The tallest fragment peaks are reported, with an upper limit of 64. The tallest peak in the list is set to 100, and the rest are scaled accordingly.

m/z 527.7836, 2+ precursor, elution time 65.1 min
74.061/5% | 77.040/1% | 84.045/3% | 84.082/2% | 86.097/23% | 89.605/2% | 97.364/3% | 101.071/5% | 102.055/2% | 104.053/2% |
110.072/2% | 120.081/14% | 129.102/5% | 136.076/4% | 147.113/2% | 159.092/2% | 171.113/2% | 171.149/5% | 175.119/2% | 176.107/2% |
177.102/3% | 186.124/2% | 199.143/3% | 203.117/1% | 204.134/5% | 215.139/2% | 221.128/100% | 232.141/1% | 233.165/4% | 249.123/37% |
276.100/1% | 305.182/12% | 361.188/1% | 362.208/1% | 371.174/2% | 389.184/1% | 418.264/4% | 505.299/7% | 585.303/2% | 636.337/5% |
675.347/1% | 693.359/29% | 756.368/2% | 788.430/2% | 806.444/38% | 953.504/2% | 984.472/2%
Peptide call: TFLGMSLTGK
P(correct): 99%
Alternative assignments: n/a
Elemental formula: C47H79N11O14S
Mass error: -0.2 ppm
Backbone bonds with an ion: 9 of 9
Order taken from the database: none
Identified fragments:
m/z 74.061: a1+
m/z 84.082: imm(K-NH3)
m/z 86.097: imm(L/I)
m/z 104.053: imm(M)
m/z 120.081: imm(F)
m/z 129.102: y1-H2O+
m/z 147.113: y1+
m/z 171.113: internal-LG
m/z 186.124: y2-H2O+
m/z 204.134: y2+
m/z 215.139: internal-LT
m/z 221.128: a2+
m/z 249.123: b2+
m/z 276.100: internal-GMS
m/z 305.182: y3+
m/z 362.208: b3+
m/z 389.184: internal-LGMS
m/z 418.264: y4+
m/z 505.299: y5+
m/z 636.337: y6+
m/z 675.347: y7-H2O+
m/z 693.359: y7+
m/z 788.430: y8-H2O+
m/z 806.444: y8+
m/z 953.504: y9+

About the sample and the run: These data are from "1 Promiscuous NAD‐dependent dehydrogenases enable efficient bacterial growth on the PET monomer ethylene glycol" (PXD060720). Sample: Paracoccus denitrificans SD1. Protease for the digest: trypsin. Note that the data were acquired on Orbitrap Exploris 480 with HCD fragmentation.